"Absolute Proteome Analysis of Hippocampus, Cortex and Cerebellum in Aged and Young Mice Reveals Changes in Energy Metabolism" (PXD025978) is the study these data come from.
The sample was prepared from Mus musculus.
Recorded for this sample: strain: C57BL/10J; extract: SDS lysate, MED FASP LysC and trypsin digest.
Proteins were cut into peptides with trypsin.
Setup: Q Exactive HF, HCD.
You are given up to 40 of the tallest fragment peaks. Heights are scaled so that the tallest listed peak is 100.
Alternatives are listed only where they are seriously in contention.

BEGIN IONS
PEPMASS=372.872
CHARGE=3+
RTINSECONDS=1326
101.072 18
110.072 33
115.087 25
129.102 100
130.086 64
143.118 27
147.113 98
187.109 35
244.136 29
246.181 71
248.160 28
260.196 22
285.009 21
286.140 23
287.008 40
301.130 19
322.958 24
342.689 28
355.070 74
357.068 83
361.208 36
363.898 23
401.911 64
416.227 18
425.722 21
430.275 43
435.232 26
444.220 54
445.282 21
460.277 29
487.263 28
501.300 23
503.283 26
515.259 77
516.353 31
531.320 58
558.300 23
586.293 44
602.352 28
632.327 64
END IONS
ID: SREAAAAVDVK (very strong)
Formula: C46H81N15O17 | Calculated mass: 1115.5935 Da | Protein's organism: Mus musculus
Ion assignments: 129.102 (y1-H2O) | 130.086 (y1-NH3) | 147.113 (y1) | 246.181 (y2) | 286.140 (internal AVD) | 361.208 (y3) | 416.227 (a4) | 444.220 (b4) | 460.277 (y4) | 487.263 (a5) | 515.259 (b5) | 531.320 (y5) | 558.300 (a6) | 586.293 (b6) | 602.352 (y6)